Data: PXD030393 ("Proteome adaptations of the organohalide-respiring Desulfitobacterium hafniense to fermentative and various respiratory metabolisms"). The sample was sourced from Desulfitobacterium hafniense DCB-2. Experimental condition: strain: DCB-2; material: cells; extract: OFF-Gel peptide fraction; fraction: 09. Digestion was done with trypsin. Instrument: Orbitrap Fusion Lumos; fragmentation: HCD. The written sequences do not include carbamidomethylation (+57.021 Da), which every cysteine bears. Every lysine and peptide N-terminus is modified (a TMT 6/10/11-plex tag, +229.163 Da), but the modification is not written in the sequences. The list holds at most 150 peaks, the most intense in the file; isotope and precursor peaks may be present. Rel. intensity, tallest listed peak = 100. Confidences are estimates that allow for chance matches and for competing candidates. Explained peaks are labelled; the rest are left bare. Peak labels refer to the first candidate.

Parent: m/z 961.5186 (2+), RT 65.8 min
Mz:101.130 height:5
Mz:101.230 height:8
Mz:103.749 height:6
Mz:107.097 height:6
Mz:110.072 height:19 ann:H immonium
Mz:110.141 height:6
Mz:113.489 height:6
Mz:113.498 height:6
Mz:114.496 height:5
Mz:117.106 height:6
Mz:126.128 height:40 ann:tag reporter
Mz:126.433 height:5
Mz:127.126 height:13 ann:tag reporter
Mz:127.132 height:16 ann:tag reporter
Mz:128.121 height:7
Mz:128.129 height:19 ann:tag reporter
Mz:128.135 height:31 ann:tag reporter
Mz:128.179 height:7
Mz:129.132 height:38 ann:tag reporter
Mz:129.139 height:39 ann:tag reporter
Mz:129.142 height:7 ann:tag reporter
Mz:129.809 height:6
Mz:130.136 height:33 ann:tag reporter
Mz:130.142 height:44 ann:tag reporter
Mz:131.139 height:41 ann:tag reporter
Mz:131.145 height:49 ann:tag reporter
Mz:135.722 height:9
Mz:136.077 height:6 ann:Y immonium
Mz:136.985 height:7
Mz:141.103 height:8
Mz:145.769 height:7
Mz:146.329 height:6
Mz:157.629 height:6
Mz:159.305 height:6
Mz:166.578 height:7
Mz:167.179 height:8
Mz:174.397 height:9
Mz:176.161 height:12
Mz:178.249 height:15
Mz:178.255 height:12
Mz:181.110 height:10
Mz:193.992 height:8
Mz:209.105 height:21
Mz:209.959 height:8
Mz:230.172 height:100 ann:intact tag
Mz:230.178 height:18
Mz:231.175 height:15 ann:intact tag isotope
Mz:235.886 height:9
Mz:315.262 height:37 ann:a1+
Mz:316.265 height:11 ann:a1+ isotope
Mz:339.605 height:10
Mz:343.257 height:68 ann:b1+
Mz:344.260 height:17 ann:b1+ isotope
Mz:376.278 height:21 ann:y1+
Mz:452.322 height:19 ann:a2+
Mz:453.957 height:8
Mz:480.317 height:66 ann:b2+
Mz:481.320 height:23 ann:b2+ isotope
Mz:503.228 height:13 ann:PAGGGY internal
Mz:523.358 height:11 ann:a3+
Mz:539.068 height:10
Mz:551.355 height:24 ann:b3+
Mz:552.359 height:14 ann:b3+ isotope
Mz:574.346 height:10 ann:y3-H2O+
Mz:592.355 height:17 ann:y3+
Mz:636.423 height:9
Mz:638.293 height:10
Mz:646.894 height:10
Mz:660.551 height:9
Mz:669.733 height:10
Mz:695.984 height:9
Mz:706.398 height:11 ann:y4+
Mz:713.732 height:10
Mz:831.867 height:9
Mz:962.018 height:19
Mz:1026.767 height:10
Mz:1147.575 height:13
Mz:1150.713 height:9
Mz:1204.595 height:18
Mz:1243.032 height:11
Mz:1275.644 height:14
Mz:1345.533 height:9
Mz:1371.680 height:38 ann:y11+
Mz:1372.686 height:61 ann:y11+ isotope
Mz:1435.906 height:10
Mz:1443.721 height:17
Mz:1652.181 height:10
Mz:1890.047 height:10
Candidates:
  IHAPAGGGYYNSEK | probable
Mass error: +6.6 ppm
Source protein: Ubiquitin-associated-domain-containing protein (Dhaf_2232, B8FSQ4)
Residues: 46-59
Species: Desulfitobacterium hafniense
Neutral mass: 1921.023 Da